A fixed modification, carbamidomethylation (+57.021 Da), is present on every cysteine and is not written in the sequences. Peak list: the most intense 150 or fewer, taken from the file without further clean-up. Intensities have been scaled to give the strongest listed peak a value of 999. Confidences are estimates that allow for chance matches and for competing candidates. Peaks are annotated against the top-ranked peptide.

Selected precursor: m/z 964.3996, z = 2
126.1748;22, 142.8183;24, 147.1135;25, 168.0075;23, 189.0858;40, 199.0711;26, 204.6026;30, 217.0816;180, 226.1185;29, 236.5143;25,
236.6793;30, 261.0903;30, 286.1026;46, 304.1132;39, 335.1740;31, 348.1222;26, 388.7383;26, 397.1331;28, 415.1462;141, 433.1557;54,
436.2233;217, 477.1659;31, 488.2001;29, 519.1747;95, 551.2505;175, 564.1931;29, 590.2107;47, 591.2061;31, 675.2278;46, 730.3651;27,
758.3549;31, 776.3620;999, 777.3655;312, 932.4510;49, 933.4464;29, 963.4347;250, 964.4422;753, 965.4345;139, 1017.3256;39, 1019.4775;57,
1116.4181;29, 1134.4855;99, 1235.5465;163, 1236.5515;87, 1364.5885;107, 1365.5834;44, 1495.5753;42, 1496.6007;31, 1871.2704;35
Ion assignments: 147.1135 y1+, 335.1740 y3+, 436.2233 y4+, 551.2505 y5+, 776.3620 y7+, 932.4510 y9+, 1019.4775 y10+, 1134.4855 y11+, 1235.5465 y12+, 1364.5885 y13+, 217.0816 b2+, 304.1132 b3+, 433.1557 b4+, 564.1931 b5+, 758.3549 y7-H2O+, 199.0711 b2-H2O+, 286.1026 b3-H2O+, 415.1462 b4-H2O+, 675.2278 b6-H2O+, 189.0858 a2+, 226.1185 int PQ, 261.0903 int EM, 348.1222 int SEM, 477.1659 int ESEM, 777.3655 y7+ isotope, 933.4464 y9+ isotope, 1236.5515 y12+ isotope, 1365.5834 y13+ isotope
Proposed peptide: SESEMETDSGVPQN[+0.9840]TGMK
Match confidence: 95%
Theoretical neutral mass: 1926.7823 Da
Precursor mass error: +1.2 ppm
Matched intensity: 64%
Bonds covered: 13 of 17
Protein match: La-related protein 7 (LARP7, Q4G0J3)
Species: Homo sapiens
Measured neutral mass: 1926.785 Da
Residues whose order the peaks leave open: S1-E2, G10-V11, P12-Q13, G16-M17

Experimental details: Biological source: Homo sapiens. Sample conditions: method: Q Exactive, LC-MS/MS. Cleavage enzyme: trypsin. Fragmentation was done with HCD.